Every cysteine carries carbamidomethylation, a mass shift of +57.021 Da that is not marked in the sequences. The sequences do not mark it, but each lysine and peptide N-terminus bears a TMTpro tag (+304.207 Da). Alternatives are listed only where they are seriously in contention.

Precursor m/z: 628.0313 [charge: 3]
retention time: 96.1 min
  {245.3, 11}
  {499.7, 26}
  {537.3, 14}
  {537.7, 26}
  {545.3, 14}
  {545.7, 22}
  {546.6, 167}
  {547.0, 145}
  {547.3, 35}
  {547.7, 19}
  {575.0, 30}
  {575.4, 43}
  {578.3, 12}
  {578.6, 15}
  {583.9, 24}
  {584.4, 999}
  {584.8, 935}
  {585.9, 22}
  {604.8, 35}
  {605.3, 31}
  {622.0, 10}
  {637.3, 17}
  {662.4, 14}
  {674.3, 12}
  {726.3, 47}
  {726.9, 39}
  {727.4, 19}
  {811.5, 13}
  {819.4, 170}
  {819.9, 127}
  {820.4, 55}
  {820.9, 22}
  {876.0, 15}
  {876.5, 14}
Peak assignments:
b(3) 2+	499.7
b(5) 2+	604.8
b(7) 2+	726.3
b(8) 2+	819.4
What it could be:
1) KTCPIDQWIL	very likely
Formula: C74[13C]14H142N16[15N]4O22S | Calculated monoisotopic mass: 1881.0679 Da | Precursor error: +2.2 ppm | Explained intensity: 9% | Cleavages seen: 4 of 9 | Order not fixed by the main ion series: K1-C3, P4-I5, D6-Q7

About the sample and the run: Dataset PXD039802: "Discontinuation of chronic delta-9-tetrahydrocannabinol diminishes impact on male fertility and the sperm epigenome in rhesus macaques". In terms of species, the sample is from Macaca mulatta. Conditions of this sample: run type: fraction series; material: seminal fluid; mixed conditions: pre-THC, moderate THC, heavy THC and post-discontinuation samples plus pooled reference. Protease used: trypsin. MS/MS acquired on Orbitrap Fusion. Fragment tolerance: 0.5 m/z.